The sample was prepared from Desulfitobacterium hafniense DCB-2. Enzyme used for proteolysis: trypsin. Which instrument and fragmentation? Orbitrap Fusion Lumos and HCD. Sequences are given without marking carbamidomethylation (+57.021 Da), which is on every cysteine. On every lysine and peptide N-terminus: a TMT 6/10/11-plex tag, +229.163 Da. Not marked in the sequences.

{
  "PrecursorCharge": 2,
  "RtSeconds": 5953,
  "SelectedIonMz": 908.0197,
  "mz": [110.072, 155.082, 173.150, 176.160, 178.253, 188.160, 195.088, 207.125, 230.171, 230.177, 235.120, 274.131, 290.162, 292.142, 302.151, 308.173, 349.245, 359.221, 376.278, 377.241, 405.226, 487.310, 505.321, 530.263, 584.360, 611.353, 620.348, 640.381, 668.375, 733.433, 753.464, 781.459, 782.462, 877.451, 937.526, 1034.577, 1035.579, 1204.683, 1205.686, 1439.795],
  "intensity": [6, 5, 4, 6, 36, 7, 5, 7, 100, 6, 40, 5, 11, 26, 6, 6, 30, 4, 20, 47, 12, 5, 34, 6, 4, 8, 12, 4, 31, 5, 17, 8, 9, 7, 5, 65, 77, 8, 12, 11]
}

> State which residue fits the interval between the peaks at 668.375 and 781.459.
The separation is 113.084, consistent with leucine or isoleucine (L/I) at residue mass 113.084.

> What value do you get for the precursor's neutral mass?
That works out to 1814.025 Da: (m/z − 1.00728) × 2.

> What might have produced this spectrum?
FPHGIPGFLDEK
Conf.: firm, 99%

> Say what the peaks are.
376.278 = y1 | 505.321 = y2 | 620.348 = y3 | 733.433 = y4 | 937.526 = y6 | 1034.577 = y7 | 1204.683 = y9 | 377.241 = b1 | 611.353 = b3 | 668.375 = b4 | 781.459 = b5 | 487.310 = y2-18 | 349.245 = a1 | 640.381 = a4 | 753.464 = a5 | 292.142 = int. PHG | 302.151 = int. PGF | 308.173 = int. HGI | 405.226 = int. PHGI | 530.263 = int. PGFLD | 110.072 = imm H | 230.171 = intact tag | 1035.579 = y7 isotope